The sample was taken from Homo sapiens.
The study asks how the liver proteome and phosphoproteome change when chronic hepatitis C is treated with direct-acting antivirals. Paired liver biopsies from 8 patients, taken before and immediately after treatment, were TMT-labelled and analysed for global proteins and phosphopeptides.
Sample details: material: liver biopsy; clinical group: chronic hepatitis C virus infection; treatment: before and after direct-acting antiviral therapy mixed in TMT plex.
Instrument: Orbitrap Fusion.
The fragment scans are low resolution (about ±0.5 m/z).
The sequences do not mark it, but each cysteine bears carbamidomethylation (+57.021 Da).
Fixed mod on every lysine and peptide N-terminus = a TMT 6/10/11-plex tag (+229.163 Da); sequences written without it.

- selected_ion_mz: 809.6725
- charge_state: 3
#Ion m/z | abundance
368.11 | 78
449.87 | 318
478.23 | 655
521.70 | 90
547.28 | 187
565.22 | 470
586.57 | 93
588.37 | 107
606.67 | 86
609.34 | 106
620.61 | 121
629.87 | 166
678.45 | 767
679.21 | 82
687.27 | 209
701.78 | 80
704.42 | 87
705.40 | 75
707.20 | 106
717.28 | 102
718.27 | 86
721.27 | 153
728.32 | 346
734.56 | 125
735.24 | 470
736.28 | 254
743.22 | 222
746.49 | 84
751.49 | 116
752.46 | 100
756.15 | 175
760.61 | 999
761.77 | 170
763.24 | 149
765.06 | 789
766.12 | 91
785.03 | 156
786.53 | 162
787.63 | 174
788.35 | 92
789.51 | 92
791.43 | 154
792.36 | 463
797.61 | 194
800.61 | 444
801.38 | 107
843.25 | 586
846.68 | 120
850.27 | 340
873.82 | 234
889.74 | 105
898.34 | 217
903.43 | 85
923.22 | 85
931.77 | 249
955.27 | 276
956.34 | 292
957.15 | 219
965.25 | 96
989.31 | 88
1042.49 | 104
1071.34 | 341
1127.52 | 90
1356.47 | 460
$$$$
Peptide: SAAEM[+15.9949]YGSS[+79.9663]FDLDYDFQR
Estimated confidence: highly likely
Other possibilities: SAAEM[+15.9949]YGS[+79.9663]SFDLDYDFQR (less likely)
Modified residues: oxidation on M5 and phosphorylation on S9
Monoisotopic mass: 2425.9977 Da
Bond coverage: 10 of 17
Measured neutral mass: 2425.996 Da
Stretches of unproven order: S1-M5, S9-F10, F16-R18
Peak identities for the first candidate: 765.06: y12++ | 678.45: b10++ | 478.23: b7++ | 843.25: y6+ | 735.24: b5+ | 565.22: y4+ | 1356.47: b10+ | 728.32: y5+ | 1071.34: y8+ | 850.27: b13++ | 956.34: y7+ | 955.27: b7+ | 931.77: b14++ | 957.15: y7+ iso1 | 898.34: b6+ | 687.27: b11-H3PO4++ | 629.87: b10-H3PO4++ | 846.68: y13++ | 1042.49: b8+ | 717.28: b5-H2O+ | 989.31: b15++ | 368.11: b5++